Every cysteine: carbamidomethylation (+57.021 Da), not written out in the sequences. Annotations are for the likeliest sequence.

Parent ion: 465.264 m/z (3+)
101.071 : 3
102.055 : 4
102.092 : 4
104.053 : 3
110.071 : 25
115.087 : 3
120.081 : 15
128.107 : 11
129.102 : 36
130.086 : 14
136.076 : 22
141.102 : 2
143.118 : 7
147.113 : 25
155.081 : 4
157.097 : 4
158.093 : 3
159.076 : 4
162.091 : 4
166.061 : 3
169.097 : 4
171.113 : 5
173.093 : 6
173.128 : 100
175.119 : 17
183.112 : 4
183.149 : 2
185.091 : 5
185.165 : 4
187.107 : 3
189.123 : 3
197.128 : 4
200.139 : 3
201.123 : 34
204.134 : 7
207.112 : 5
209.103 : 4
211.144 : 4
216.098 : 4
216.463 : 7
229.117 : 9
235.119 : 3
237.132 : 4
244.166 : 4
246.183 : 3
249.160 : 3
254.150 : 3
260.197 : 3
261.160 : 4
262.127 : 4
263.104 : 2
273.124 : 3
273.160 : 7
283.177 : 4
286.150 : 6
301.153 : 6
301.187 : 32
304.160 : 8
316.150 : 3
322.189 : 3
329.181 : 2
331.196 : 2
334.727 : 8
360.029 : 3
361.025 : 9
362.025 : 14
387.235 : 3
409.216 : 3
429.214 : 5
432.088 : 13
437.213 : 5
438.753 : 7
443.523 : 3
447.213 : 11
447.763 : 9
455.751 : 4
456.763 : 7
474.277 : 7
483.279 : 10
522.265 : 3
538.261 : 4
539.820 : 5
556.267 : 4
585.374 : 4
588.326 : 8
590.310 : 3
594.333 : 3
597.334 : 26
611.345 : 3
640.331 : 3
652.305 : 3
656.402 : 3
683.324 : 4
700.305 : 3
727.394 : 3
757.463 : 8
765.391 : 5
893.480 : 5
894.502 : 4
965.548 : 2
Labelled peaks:
110.071,imm H
129.102,y1-18
130.086,y1-17
147.113,y1
155.081,int. PG
173.128,a2
183.112,b2-18
187.107,y2-17
201.123,b2
204.134,y2
209.103,int. AH
216.098,int. TN
229.117,int. ID
283.177,y3-18
301.187,y3
316.150,b3
322.189,int. IAH
329.181,int. TNL
437.213,int. DIAH
438.753,y8-18^2
447.763,y8^2
474.277,y9-18^2
483.279,y9^2
539.820,y10^2
588.326,y11-18^2
597.334,y11^2
656.402,y6
757.463,y7
894.502,y8
965.548,y9
Likeliest peptide: SIDIAHTNLKPGK
Confidence: firm
Formula: C61H104N18O19 | Monoisotopic mass: 1392.7725 Da | Explained intensity: 53% | Bonds covered: 9 of 12 | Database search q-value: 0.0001 | Protein match: Neutral ceramidase (Asah2, Q9JHE3) | Position in protein: 206-218 | Order not fixed by the main ion series: S1-I2, N8-K10

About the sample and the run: The analysed material came from Mus musculus. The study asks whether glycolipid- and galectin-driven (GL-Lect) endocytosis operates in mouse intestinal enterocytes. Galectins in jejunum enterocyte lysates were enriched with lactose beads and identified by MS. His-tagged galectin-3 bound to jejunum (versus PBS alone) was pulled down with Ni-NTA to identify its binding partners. The proteins underwent trypsin digestion. Which fragmentation method? HCD.